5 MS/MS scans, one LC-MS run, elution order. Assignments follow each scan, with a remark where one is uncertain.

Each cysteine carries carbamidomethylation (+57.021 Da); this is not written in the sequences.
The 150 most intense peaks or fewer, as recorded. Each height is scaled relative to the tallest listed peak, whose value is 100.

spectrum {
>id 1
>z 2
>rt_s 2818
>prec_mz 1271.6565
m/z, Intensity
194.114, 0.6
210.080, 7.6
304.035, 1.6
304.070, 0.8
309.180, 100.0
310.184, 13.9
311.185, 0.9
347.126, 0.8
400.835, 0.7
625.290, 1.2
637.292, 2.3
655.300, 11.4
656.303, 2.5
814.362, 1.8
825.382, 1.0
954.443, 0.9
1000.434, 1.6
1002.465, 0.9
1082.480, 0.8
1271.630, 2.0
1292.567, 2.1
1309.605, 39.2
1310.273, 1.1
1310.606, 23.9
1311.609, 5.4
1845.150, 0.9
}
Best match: none found

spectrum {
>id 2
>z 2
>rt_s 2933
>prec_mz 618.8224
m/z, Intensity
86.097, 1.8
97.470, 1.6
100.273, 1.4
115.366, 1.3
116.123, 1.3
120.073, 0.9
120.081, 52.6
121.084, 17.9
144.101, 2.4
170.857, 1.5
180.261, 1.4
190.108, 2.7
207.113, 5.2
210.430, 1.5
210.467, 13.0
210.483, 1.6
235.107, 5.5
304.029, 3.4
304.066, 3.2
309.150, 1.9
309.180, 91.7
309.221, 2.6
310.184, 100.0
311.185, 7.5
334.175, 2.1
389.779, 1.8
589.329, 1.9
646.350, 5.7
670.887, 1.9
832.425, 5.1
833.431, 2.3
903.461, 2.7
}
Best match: unassigned

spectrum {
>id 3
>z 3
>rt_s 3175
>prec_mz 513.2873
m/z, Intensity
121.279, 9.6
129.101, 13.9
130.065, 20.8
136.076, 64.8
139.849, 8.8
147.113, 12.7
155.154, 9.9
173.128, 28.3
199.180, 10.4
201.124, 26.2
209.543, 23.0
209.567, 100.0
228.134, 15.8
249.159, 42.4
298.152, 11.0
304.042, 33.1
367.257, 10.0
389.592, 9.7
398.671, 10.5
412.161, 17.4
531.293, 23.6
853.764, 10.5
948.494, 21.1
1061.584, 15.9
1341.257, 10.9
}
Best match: unidentified

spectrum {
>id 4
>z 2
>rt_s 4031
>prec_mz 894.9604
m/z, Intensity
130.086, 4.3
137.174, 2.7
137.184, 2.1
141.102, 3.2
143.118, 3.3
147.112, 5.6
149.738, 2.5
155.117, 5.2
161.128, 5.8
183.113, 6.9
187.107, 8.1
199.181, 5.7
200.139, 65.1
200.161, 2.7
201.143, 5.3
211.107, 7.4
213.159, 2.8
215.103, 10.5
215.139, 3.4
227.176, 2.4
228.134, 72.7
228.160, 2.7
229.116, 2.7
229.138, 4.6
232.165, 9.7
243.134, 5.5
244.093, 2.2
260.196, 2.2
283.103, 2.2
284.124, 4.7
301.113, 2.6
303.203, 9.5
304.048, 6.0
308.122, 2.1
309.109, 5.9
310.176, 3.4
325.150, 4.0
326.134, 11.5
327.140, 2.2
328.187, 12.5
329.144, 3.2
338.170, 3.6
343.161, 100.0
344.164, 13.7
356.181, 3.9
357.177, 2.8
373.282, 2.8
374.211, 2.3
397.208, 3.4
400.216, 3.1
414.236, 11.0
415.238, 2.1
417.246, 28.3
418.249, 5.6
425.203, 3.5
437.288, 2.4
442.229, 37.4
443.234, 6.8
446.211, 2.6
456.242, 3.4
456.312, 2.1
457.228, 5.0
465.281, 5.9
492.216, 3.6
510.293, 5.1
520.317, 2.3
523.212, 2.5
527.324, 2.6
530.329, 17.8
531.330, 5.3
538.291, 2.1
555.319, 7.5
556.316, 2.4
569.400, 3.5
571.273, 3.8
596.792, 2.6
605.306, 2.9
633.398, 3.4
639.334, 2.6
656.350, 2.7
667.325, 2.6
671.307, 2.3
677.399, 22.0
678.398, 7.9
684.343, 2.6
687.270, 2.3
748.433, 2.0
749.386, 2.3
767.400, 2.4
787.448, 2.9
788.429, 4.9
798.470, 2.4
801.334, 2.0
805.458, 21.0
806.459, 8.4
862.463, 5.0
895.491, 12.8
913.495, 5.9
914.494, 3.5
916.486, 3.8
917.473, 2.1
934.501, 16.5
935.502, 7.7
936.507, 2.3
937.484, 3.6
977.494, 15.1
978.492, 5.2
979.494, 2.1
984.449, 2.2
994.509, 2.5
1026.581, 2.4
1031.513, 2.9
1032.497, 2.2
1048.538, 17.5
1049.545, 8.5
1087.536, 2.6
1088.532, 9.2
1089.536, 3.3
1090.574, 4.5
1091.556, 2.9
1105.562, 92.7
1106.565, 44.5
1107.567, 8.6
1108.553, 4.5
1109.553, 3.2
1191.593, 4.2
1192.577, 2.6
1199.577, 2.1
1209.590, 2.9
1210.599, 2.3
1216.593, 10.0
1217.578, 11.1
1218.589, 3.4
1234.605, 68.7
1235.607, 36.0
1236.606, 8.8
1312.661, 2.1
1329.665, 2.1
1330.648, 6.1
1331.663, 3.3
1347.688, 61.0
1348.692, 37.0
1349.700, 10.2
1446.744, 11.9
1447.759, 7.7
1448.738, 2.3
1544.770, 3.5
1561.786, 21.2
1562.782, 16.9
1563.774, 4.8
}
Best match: unknown

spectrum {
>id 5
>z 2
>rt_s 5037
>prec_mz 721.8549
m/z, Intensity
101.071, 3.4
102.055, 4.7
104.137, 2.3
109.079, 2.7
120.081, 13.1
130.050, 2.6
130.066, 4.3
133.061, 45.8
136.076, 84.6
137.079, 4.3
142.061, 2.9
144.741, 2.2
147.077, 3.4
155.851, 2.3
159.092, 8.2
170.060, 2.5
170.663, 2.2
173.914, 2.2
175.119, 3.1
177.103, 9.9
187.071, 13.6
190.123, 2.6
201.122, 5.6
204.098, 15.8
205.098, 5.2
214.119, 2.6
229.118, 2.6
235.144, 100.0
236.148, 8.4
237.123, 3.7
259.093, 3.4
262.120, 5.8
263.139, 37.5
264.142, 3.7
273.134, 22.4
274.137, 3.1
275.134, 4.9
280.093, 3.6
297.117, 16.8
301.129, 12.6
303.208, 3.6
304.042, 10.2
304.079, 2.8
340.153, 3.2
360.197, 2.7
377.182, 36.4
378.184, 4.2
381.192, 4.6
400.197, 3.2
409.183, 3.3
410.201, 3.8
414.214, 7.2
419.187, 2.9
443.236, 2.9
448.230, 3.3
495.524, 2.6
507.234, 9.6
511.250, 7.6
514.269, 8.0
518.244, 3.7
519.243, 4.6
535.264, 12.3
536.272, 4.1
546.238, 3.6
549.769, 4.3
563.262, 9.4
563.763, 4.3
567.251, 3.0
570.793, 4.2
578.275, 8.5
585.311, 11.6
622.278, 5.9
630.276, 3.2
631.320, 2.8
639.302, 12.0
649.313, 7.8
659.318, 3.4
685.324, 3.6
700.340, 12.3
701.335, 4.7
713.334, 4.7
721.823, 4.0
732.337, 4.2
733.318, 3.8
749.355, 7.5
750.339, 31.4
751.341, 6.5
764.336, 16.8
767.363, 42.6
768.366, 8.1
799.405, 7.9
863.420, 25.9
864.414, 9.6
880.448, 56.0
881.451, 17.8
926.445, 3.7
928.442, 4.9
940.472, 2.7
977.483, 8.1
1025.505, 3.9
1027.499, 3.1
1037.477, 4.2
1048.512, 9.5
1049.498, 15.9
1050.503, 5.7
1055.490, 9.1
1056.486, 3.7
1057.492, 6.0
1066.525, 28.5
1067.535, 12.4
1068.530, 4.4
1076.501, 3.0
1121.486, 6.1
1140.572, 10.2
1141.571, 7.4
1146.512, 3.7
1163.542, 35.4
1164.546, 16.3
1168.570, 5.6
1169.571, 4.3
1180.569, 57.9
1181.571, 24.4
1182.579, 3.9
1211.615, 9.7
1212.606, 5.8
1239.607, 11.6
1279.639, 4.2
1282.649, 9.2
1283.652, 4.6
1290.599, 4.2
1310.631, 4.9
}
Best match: none found

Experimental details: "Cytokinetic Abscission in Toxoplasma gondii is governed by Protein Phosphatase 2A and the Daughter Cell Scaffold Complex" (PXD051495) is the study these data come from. The sample material stems from Toxoplasma gondii. Parasite lysates immunoprecipitated with anti-Ty or anti-myc on protein A beads; iST kit (IP) or urea/trypsin in-solution digestion (input); nanoLC C18 90 min gradient, Q Exactive HF, data-dependent HCD. The protease here was trypsin. The experiment used Q Exactive HF as its mass spectrometer.